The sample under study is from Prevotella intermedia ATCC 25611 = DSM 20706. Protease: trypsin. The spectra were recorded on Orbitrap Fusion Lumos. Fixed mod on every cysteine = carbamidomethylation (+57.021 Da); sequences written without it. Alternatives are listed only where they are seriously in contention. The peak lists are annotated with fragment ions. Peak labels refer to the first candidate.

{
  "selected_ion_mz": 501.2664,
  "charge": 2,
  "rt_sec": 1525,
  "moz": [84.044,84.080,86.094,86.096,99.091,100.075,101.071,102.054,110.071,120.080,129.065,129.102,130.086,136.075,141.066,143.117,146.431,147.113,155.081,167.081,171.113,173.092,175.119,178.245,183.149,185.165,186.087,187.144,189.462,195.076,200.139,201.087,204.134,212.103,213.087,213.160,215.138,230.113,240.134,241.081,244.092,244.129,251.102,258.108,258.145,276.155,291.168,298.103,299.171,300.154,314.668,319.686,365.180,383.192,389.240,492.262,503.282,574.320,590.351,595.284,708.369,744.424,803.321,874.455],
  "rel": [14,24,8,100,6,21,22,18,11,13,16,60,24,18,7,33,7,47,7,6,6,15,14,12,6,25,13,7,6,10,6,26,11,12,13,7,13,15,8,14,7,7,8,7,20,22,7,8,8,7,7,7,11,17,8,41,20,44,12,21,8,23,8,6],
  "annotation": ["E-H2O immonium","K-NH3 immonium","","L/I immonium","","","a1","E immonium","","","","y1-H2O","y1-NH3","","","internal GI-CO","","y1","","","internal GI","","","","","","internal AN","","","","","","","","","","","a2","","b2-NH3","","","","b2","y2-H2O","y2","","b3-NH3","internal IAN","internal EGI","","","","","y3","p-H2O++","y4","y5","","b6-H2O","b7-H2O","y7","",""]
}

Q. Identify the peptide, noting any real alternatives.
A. QEGIANIEK [very high]